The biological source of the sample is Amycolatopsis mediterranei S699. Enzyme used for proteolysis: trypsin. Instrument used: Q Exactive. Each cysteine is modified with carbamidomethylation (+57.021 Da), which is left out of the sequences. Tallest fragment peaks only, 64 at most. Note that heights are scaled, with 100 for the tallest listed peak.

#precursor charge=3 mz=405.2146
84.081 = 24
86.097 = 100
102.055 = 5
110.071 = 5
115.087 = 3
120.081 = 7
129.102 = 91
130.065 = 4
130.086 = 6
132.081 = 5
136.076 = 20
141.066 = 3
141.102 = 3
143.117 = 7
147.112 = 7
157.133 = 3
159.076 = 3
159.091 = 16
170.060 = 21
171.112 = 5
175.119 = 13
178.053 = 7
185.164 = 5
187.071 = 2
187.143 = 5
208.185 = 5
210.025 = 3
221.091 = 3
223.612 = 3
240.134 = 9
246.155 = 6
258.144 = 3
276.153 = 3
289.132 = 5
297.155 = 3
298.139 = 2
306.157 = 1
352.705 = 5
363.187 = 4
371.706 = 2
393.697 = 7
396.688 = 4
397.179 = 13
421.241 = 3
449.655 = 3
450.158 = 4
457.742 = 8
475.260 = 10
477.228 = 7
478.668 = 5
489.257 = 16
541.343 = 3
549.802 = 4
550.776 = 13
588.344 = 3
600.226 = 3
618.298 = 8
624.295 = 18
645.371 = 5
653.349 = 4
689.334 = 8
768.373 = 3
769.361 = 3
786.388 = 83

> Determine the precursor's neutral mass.
(m/z − 1.00728) × 3 = 1212.622 Da.

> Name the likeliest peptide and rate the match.
1. IGEKPAEGWAR (0.99)

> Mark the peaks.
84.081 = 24 Imm-K-NH3
86.097 = 100 Imm-L/I
102.055 = 5 Imm-E
110.071 = 5 ?
115.087 = 3 ?
120.081 = 7 ?
129.102 = 91 ?
130.065 = 4 ?
130.086 = 6 ?
132.081 = 5 ?
136.076 = 20 ?
141.066 = 3 ?
141.102 = 3 ?
143.117 = 7 a2
147.112 = 7 ?
157.133 = 3 ?
159.076 = 3 int GE-CO
159.091 = 16 Imm-W
170.060 = 21 ?
171.112 = 5 b2
175.119 = 13 y1
178.053 = 7 ?
185.164 = 5 ?
187.071 = 2 int GE
187.143 = 5 ?
208.185 = 5 ?
210.025 = 3 ?
221.091 = 3 ?
223.612 = 3 ?
240.134 = 9 int EK-H2O
246.155 = 6 y2
258.144 = 3 int EK
276.153 = 3 ?
289.132 = 5 ?
297.155 = 3 ?
298.139 = 2 int PAE
306.157 = 1 ?
352.705 = 5 ?
363.187 = 4 ?
371.706 = 2 ?
393.697 = 7 y7²⁺
396.688 = 4 ?
397.179 = 13 ?
421.241 = 3 ?
449.655 = 3 ?
450.158 = 4 ?
457.742 = 8 y8²⁺
475.260 = 10 ?
477.228 = 7 ?
478.668 = 5 ?
489.257 = 16 y4
541.343 = 3 ?
549.802 = 4 ?
550.776 = 13 y10²⁺
588.344 = 3 ?
600.226 = 3 ?
618.298 = 8 y5
624.295 = 18 ?
645.371 = 5 ?
653.349 = 4 ?
689.334 = 8 y6
768.373 = 3 y7-H2O
769.361 = 3 y7-NH3
786.388 = 83 y7

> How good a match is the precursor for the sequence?
Theory gives m/z 405.2157; the error is then -2.6 ppm.

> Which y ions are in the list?
y1, y2, y4, y5, y6, y7, y8 and y10.

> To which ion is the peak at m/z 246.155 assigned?
m/z 246.155: y2, the last 2 residues (AR), charge 1+.